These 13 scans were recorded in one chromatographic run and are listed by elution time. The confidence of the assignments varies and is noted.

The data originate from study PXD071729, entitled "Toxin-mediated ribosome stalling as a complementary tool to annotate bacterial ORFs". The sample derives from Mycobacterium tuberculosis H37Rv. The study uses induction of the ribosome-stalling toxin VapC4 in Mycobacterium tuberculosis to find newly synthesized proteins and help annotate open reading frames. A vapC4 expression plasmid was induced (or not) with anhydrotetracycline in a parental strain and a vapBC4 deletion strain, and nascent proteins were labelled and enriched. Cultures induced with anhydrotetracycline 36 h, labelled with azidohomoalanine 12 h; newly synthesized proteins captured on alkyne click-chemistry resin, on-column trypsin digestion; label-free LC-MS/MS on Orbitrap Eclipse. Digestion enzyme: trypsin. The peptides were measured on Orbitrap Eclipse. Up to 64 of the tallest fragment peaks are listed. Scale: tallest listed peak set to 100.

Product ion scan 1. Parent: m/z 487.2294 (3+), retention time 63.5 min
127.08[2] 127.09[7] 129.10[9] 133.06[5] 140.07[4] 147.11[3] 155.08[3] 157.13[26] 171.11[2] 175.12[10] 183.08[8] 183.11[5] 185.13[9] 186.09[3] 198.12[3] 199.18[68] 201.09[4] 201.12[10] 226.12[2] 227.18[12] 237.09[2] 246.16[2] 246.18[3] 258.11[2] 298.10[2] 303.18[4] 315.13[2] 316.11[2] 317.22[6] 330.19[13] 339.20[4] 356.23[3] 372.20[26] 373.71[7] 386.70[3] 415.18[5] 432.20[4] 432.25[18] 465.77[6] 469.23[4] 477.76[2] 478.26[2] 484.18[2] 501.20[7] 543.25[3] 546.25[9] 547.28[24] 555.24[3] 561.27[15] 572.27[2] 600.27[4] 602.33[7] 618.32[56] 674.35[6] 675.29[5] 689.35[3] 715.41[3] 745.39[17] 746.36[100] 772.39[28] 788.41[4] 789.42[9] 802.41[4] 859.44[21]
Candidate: unidentified
Measured neutral mass: 1458.666 Da

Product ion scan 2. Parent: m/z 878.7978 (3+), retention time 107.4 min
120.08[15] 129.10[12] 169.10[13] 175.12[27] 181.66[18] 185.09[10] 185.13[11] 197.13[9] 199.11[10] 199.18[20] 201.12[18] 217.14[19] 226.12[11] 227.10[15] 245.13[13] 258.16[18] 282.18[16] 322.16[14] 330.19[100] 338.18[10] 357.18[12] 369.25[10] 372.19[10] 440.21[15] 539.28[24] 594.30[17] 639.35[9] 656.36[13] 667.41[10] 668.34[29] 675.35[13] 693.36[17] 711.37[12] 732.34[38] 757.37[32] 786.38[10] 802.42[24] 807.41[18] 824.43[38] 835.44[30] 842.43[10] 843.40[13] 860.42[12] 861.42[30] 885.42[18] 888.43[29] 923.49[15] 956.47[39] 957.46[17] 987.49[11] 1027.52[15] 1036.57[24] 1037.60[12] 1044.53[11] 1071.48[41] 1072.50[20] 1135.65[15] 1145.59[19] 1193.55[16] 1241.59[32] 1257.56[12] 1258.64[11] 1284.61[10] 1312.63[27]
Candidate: LIASNVAGVNTPAIAGLDAQYQQYR at M+1
Reliability: probable, 90%
Could also be: none
Protein's organism: Mycobacterium tuberculosis
Measured neutral mass: 2633.372 Da (M+1 peak)
Order taken from the database: L1-I14, G16-L17
What each peak is: 175.12 y(1), 338.18 y(2), 594.30 y(4), 757.37 y(5), 885.42 y(6), 956.47 y(7), 1071.48 y(8), 1241.59 y(10), 1312.63 y(11), 199.18 a(2), 282.18 PAI internal, 357.18 AGLD internal, 372.19 ASNV internal

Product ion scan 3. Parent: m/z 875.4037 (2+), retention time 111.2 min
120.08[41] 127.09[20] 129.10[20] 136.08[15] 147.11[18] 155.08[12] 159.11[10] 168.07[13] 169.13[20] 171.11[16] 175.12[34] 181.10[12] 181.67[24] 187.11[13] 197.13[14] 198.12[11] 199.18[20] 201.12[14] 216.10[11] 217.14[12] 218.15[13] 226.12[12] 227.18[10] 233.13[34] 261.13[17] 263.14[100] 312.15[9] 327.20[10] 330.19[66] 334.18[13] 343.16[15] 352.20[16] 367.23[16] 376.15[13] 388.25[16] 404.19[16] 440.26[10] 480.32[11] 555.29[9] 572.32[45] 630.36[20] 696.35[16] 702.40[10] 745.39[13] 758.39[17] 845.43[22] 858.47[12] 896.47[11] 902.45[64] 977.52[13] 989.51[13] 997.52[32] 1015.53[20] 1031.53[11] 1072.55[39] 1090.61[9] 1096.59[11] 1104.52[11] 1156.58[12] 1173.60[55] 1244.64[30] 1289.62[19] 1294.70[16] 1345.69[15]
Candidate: GPM[+15.9949]GTGQDMLDLLGGDR at M+1
Reliability: probable, 90%
Could also be: none
Protein's organism: Mycobacterium tuberculosis
Measured neutral mass: 1748.793 Da (M+1 peak)
Order taken from the database: G1-P2, M3-T5, G6-Q7, G14-D16
What each peak is: 175.12 y(1), 404.19 y(4), 630.36 y(6), 745.39 y(7), 858.47 y(8), 989.51 y(9), 1104.52 y(10), 1289.62 y(12), 155.08 b(2), 127.09 a(2)

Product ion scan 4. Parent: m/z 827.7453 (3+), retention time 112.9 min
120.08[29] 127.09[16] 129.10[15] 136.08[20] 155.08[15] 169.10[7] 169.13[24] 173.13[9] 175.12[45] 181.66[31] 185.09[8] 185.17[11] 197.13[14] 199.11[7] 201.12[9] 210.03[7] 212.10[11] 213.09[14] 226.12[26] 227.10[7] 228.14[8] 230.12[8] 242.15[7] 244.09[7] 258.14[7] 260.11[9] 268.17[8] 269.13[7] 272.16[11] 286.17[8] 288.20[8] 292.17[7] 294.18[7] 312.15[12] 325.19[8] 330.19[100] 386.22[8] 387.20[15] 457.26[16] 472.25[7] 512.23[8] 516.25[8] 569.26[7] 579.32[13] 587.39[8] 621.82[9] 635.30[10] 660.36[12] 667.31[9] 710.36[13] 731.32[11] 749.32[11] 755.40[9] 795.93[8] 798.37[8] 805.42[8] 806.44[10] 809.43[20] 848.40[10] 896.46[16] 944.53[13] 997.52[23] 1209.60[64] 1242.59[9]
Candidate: M[+15.9949]GSATADVVIGGPVPDTSVMGAIYR at M+1
Reliability: probable, 90%
Could also be: none
Protein's organism: Mycobacterium tuberculosis
Measured neutral mass: 2480.214 Da (M+1 peak)
Order taken from the database: M1-V8, I10-V14, P15-D16, G21-Y24
What each peak is: 175.12 y(1), 579.32 y(5), 710.36 y(6), 809.43 y(7), 896.46 y(8), 997.52 y(9), 1209.60 y(11), 749.32 b(8), 848.40 b(9), 731.32 b(8)-H2O, 212.10 GGP internal, 228.14 IGG internal, 242.15 GAI internal, 260.11 MGA internal, 294.18 PVP internal, 312.15 VPD internal, 325.19 IGGP internal, 136.08 Imm-Y

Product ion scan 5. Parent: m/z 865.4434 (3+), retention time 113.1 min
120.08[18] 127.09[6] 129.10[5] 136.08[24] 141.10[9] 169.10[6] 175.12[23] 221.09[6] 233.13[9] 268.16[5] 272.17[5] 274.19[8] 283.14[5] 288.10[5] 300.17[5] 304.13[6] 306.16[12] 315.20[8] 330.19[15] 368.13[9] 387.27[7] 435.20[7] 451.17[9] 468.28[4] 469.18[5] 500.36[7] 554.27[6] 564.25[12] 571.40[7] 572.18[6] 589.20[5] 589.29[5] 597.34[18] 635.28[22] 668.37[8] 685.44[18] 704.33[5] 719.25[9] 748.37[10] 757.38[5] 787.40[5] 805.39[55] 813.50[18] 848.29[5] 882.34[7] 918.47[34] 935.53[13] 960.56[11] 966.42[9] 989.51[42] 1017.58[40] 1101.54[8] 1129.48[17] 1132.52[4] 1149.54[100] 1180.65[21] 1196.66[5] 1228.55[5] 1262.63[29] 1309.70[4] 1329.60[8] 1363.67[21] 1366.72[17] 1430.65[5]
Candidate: IAYDASQQVFGFAPYPAVAPGQPAK at M+1
Reliability: uncertain, 60%
Could also be: none
Measured neutral mass: 2593.308 Da (M+1 peak)
What each peak is: 315.20 y(3), 597.34 y(6), 668.37 y(7), 935.53 y(10), 468.28 y(10)++, 129.10 y(1)-H2O, 120.08 Imm-F, 136.08 Imm-Y

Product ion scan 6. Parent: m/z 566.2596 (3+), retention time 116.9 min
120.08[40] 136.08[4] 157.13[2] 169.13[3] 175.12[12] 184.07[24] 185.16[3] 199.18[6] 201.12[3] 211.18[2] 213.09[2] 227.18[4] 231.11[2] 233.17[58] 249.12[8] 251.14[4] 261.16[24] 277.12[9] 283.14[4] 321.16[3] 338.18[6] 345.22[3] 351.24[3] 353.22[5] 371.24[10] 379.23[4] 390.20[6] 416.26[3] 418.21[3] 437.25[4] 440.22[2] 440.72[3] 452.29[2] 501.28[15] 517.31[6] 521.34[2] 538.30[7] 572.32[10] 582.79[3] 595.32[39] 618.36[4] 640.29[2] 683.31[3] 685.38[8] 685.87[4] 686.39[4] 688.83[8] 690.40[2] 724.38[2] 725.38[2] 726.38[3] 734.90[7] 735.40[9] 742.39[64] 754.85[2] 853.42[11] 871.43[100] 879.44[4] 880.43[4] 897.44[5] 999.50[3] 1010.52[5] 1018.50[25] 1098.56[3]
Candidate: FYDDFFGDATTAGIR at M+1
Reliability: uncertain, 55%
Could also be: none
Measured neutral mass: 1695.757 Da (M+1 peak)
What each peak is: 175.12 y(1), 345.22 y(3), 416.26 y(4), 517.31 y(5), 618.36 y(6), 283.14 a(2), 120.08 Imm-F, 136.08 Imm-Y

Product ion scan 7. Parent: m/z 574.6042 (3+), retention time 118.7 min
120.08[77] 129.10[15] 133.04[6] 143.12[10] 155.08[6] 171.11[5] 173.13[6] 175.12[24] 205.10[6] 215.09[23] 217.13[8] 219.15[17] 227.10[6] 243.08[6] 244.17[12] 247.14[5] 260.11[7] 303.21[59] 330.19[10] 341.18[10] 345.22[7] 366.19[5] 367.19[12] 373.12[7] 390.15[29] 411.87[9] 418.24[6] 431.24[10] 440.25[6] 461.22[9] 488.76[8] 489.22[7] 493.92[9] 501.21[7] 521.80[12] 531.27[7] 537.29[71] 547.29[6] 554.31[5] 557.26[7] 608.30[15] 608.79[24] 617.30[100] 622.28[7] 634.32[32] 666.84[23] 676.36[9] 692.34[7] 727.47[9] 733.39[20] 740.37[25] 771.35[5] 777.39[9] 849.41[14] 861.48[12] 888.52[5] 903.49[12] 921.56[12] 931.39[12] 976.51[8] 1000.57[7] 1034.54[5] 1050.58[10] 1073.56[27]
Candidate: C[+39.9949]VFVC[+57.0215]PDKVSEDKR
Reliability: favoured, 75%
Could also be: none
Measured neutral mass: 1720.791 Da
What each peak is: 175.12 y(1), 303.21 y(2), 418.24 y(3), 547.29 y(4), 634.32 y(5), 733.39 y(6), 861.48 y(7), 431.24 y(7)++, 976.51 y(8), 488.76 y(8)++, 1073.56 y(9), 537.29 y(9)++, 617.30 y(10)++, 666.84 y(11)++, 740.37 y(12)++, 493.92 y(12)+++, 243.08 b(2), 390.15 b(3), 489.22 b(4), 608.30 y(10)-H2O++, 608.79 y(10)-NH3++, 215.09 a(2), 461.22 a(4), 219.15 VF-CO internal, 247.14 VF internal, 260.11 VC[+57.0215] internal, 341.18 PDK internal, 373.12 C[+57.0215]PD internal, 440.25 PDKV internal, 501.21 C[+57.0215]PDK internal, 120.08 Imm-F, 133.04 Imm-C(cam)

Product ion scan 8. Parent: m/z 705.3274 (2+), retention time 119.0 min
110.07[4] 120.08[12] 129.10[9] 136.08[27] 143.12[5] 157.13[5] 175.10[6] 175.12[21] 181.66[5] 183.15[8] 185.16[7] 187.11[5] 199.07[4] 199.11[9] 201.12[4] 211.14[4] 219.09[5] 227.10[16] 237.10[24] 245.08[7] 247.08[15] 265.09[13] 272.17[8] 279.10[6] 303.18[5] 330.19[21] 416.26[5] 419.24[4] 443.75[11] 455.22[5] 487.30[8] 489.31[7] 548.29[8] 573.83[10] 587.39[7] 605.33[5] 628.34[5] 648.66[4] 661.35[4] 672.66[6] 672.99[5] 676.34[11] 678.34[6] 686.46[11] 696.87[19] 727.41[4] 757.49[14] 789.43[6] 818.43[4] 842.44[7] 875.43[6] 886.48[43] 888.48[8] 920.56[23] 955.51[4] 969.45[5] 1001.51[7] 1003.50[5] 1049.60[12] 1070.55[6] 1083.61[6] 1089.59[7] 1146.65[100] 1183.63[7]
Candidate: EDYDPLQELMR at M+1
Reliability: secure, 99%
Could also be: none
Protein's organism: Mycobacterium tuberculosis
Measured neutral mass: 1408.640 Da (M+1 peak)
Order taken from the database: E1-D2, L9-M10
What each peak is: 175.12 y(1), 419.24 y(3), 548.29 y(4), 676.34 y(5), 789.43 y(6), 886.48 y(7), 443.75 y(7)++, 1001.51 y(8), 245.08 b(2), 136.08 Imm-Y

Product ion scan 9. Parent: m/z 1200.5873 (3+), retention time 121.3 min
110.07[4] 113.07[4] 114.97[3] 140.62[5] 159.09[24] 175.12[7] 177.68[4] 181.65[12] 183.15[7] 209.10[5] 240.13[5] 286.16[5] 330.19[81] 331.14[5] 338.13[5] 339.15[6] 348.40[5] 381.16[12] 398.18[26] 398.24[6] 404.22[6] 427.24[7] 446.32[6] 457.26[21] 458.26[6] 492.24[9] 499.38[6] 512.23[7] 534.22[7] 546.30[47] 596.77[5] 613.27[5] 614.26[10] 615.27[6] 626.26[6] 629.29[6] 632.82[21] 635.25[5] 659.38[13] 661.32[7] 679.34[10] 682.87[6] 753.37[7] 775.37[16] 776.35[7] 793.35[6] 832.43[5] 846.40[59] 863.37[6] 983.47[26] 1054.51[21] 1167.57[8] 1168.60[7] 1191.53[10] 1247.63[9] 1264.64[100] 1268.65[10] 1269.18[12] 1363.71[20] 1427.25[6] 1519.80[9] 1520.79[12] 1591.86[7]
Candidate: NPWNTDYTAGASSSGSGALVAAGVVPIAHANDGGGSIR at M+2
Reliability: probable, 90%
Could also be: none
Protein's organism: Mycobacterium tuberculosis
Measured neutral mass: 3598.740 Da (M+2 peak)
Order taken from the database: N1-W3, D6-A22, G23-V24, G33-I37
What each peak is: 175.12 y(1), 546.30 y(6), 661.32 y(7), 775.37 y(8), 846.40 y(9), 983.47 y(10), 492.24 y(10)++, 1054.51 y(11), 1167.57 y(12), 1264.64 y(13), 632.82 y(13)++, 1363.71 y(14), 1519.80 y(16), 398.18 b(3), 512.23 b(4), 613.27 b(5), 1247.63 y(13)-NH3, 381.16 b(3)-NH3, 209.10 AH internal, 614.26 PWNTD internal, 110.07 Imm-H, 159.09 Imm-W, 1520.79 y(16) isotope

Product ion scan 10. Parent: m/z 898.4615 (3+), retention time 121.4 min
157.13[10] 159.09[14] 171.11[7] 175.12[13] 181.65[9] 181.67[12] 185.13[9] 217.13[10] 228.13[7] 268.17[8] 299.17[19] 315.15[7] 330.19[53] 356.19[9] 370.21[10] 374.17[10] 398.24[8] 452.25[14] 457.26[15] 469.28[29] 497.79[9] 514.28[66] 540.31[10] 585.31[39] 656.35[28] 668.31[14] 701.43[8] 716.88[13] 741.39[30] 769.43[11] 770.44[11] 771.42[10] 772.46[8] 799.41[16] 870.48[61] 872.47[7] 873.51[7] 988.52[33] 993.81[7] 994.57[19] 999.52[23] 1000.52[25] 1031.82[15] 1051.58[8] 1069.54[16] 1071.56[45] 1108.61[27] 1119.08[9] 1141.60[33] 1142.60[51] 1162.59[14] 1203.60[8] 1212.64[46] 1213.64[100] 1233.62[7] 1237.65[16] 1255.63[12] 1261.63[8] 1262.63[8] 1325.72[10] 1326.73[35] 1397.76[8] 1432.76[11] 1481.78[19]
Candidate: ALGQSVC[+57.0215]PILAEPGGSFNTAVASVVAR, carrying a sodium ion in place of a proton (+21.982 Da) at an undetermined site
Reliability: uncertain, 40%
Could also be: none
Measured neutral mass: 2692.363 Da
What each peak is: 175.12 y(1), 701.43 y(7), 772.46 y(8), 873.51 y(9), 1432.76 y(15), 716.88 y(15)++, 1069.54 y(21)++, 1119.08 y(22)++, 1162.59 y(23)++, 185.13 b(2), 370.21 b(4), 1261.63 b(12), 157.13 a(2), 1233.62 a(12), 1262.63 b(12) isotope

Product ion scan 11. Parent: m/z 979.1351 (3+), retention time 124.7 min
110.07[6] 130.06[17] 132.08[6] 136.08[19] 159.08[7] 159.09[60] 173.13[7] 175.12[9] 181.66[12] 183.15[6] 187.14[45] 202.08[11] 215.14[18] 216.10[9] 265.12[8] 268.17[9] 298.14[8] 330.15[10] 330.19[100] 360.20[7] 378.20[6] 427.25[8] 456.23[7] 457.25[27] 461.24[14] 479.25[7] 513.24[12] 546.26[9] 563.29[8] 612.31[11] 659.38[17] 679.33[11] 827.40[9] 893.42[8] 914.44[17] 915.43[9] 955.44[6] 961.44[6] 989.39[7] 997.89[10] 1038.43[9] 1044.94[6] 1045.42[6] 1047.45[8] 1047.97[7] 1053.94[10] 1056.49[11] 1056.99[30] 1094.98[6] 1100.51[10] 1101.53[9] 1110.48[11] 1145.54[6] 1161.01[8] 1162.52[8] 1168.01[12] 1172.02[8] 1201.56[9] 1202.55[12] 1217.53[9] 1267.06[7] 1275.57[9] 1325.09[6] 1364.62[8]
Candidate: TIYTITEPLGYDTTYTWSGSAVGHDGK at M+2
Reliability: probable, 90%
Could also be: none
Protein's organism: Mycobacterium tuberculosis
Measured neutral mass: 2934.383 Da (M+2 peak)
Order taken from the database: T1-I2, I5-E7, P8-T14, G19-A21, H24-K27
What each peak is: 456.23 y(4), 513.24 y(5), 612.31 y(6), 827.40 y(9), 914.44 y(10), 1100.51 y(11), 1201.56 y(12), 1364.62 y(13), 1056.49 y(20)++, 215.14 b(2), 378.20 b(3), 479.25 b(4), 298.14 y(6)-NH3++, 1047.97 y(20)-NH3++, 1162.52 y(22)-H2O++, 360.20 b(3)-H2O, 461.24 b(4)-H2O, 187.14 a(2), 216.10 GSA internal, 268.17 PLG internal, 546.26 PLGYD internal, 110.07 Imm-H, 136.08 Imm-Y, 159.09 Imm-W, 1056.99 y(20)++ isotope, 1202.55 y(12) isotope

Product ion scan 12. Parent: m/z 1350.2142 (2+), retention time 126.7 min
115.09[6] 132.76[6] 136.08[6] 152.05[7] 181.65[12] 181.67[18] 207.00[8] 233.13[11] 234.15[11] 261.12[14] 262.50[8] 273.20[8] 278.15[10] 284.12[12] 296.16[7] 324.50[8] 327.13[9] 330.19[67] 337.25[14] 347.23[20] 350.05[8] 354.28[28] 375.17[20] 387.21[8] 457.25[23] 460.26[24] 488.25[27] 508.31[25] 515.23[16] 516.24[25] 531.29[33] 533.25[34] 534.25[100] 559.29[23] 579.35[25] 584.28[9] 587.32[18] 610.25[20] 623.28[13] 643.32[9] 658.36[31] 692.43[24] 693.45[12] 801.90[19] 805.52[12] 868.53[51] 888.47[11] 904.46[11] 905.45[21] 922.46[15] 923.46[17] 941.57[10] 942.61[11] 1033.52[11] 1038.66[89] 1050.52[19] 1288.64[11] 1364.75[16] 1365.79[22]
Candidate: APYGGIVYTQPADPNDPPTIVAILSK at M+2
Reliability: probable, 90%
Could also be: none
Protein's organism: Mycobacterium tuberculosis
Measured neutral mass: 2698.414 Da (M+2 peak)
Order taken from the database: A1-I6, Y8-T9, P11-D16, P17-I23, S25-K26
What each peak is: 234.15 y(2), 347.23 y(3), 1038.66 y(10), 888.47 y(17)++, 559.29 b(6), 658.36 b(7), 922.46 b(9), 1050.52 b(10), 904.46 b(9)-H2O, 1033.52 b(10)-NH3, 531.29 a(6), 278.15 PPT-H2O internal, 284.12 PAD internal, 296.16 PPT internal, 327.13 DPN internal, 375.17 PYGG internal, 488.25 PYGGI internal, 508.31 PPTIV internal, 579.35 PPTIVA internal, 587.32 PYGGIV internal, 610.25 PADPND internal, 136.08 Imm-Y, 905.45 b(9)-H2O isotope, 923.46 b(9) isotope

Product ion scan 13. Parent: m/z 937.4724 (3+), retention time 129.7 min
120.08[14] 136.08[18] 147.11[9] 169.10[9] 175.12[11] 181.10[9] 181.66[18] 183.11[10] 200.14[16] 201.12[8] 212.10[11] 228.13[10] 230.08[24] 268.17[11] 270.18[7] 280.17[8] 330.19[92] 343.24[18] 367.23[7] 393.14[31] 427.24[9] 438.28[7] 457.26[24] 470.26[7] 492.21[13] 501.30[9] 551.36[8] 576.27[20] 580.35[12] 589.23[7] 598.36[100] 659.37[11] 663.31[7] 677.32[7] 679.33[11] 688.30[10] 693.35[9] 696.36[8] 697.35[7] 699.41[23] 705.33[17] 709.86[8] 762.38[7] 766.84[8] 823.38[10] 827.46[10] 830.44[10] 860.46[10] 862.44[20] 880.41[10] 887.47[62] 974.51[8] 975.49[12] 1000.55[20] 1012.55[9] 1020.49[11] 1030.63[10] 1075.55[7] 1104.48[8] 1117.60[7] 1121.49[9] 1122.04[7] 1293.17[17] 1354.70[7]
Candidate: DNYVNVSDITPTVYDLLGMTPPGTVK at M+1
Reliability: secure, 99%
Could also be: none
Protein's organism: Mycobacterium tuberculosis
Measured neutral mass: 2809.395 Da (M+1 peak)
Order taken from the database: D1-N2, N5-V6, S7-L16, P22-V25
What each peak is: 147.11 y(1), 501.30 y(5), 598.36 y(6), 699.41 y(7), 830.44 y(8), 887.47 y(9), 1000.55 y(10), 230.08 b(2), 393.14 b(3), 492.21 b(4), 705.33 b(6), 580.35 y(6)-H2O, 589.23 b(5)-NH3, 688.30 b(6)-NH3, 1104.48 b(10)-NH3, 183.11 TV-H2O internal, 201.12 TV internal, 576.27 PTVYD internal, 136.08 Imm-Y